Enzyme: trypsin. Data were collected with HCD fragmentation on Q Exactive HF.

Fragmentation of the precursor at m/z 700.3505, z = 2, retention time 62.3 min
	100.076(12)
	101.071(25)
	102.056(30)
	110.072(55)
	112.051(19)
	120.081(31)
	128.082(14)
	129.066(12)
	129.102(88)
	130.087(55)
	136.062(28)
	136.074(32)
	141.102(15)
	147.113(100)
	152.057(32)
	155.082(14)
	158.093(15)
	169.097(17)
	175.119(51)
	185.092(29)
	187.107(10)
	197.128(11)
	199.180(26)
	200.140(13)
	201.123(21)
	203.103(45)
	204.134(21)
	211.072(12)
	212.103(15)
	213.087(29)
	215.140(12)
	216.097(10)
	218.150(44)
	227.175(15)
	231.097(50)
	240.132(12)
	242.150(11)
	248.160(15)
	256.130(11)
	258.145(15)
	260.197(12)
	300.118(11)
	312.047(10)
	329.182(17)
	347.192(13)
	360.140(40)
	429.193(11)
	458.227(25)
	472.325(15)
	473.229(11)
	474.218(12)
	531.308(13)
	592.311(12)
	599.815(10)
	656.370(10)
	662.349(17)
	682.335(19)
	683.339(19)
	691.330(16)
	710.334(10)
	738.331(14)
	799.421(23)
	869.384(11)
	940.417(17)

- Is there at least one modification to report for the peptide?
  Negative.

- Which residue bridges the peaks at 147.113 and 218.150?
  Taking the difference yields 71.037, in agreement with alanine (A), residue mass 71.037.

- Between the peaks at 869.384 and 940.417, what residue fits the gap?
  The residue mass of alanine (A) is 71.037, which matches the gap of 71.033.

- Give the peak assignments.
  147.11 y1 +K | 218.15 y2 +A | 347.19 y3 +E | 531.31 y5 +AL | 662.35 y6 +M | 799.42 y7 +H | 231.10 b2 +TE | 360.14 b3 +E | 473.23 b4 +L | 738.33 b6 +QH | 869.38 b7 +M | 940.42 b8 +A | 129.10 y1-H2O | 130.09 y1-NH3 | 200.14 y2-H2O | 201.12 y2-NH3 | 329.18 y3-H2O | 213.09 b2-H2O | 203.10 a2 | 242.15 int(LQ) | 101.07 immonium Q | 102.06 immonium E | 110.07 immonium H

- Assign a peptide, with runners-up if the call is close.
  TEELQHMALEAK (0.99)